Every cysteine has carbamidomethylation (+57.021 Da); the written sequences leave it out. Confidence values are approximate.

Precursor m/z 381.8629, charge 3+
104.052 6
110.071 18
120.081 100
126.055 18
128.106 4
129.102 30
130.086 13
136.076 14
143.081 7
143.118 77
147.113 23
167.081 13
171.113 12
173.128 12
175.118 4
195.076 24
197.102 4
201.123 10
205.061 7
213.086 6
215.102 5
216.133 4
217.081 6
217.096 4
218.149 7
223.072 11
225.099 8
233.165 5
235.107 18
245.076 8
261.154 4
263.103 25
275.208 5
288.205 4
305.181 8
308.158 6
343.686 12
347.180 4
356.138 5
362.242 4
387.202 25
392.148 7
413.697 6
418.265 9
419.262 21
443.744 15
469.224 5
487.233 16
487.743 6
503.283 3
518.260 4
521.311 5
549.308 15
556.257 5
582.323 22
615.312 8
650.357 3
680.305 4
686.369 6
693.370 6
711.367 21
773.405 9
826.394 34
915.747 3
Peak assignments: y1 (147.113), y2 (218.149), y3 (305.181), y4 (418.265), y5 (549.308), y6 (686.369), y6^2+ (343.686), y7 (773.405), y7^2+ (387.202), y8^2+ (443.744), y1-H2O (129.102), y1-NH3 (130.086), y2-NH3 (201.123), a1 (143.081), internal SHM (356.138), internal LSHM (469.224), M immonium (104.052), H immonium (110.071)
Peptide matches:
- [Acetyl]-QSLSHMLSAK (99%)
Mods: acetylation on the N-terminus
Monoisotopic mass: 1142.5754 Da
Share of listed intensity explained: 27%
Bonds covered: 8 of 9
From protein: Coatomer subunit beta (COPB1, P53618)
Taxon: Homo sapiens
Precursor neutral mass: 1142.567 Da
Order taken from the database: Q1-S2
Likely interfering peptide: GLFDEYGSKK/3 at m/z 381.86, with b2 (171.113), y2 (275.208), y3 (362.242), y4 (419.262), y5 (582.323), y6 (711.367), y7 (826.394)

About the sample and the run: The analysed material came from Homo sapiens. Digestion enzyme: trypsin. These are HCD spectra.